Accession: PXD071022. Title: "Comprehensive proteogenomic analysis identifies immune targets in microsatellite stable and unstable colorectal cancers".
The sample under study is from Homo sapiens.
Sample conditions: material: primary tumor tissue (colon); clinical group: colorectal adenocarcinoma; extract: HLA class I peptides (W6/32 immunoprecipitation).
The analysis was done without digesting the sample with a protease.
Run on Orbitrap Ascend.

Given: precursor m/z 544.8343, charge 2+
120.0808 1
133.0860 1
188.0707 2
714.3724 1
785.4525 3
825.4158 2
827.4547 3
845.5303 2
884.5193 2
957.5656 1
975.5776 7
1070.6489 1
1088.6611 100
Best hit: SRSMRLLLL
Match probability: 90%
Calculated monoisotopic mass: 1087.6536 Da
Share of listed intensity explained: 85%
Backbone bonds with an ion: 2 of 8
Fragment ions: 714.3724 is b6-NH3; 827.4547 is b7-NH3; 845.5303 is y7; 957.5656 is b8; 1088.6611 is precursor